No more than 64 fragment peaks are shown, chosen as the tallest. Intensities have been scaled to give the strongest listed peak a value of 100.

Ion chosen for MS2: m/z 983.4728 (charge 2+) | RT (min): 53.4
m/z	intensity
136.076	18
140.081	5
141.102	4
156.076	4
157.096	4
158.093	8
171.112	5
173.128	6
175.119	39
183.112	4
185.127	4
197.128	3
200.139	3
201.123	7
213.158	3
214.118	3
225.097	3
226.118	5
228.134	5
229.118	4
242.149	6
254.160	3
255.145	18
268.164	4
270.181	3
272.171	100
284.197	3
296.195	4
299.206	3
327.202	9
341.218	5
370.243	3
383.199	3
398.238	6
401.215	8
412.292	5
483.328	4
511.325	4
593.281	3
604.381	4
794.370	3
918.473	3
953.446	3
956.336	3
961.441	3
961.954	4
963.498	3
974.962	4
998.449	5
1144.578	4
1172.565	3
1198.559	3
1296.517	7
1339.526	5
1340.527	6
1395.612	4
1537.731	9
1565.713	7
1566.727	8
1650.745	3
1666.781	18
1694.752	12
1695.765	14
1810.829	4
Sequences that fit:
  GVLGLAVPGC[Carbamidomethyl]PETYEEPR plus a sodium ion in place of a proton (+21.982 Da), site not determined (40%)
  none of these (60%)
Neutral mass: 1964.931 Da
Identified fragments: 136.08 imm(Y) | 157.10 b2 | 158.09 y1-17 | 171.11 int. LG | 175.12 y1 | 185.13 int. LA | 197.13 int. VP | 213.16 int. VL | 242.15 int. GLA | 254.16 y2-18 | 255.15 y2-17 | 268.16 int. AVP | 270.18 b3 | 272.17 y2 | 284.20 int. LGL | 299.21 a4 | 327.20 b4 | 341.22 int. GLAV | 383.20 y3-18 | 401.22 y3 | 483.33 a6 | 511.33 b6 | 794.37 y6 | 974.96 p-17^2 | 1144.58 a12 | 1172.57 b12 | 1339.53 y11-17 | 1340.53 y11-17 iso1 | 1537.73 a15 | 1565.71 b15 | 1566.73 b15 iso1 | 1666.78 a16 | 1694.75 b16 | 1695.77 b16 iso1

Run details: The protease used was trypsin. Fragmented by HCD.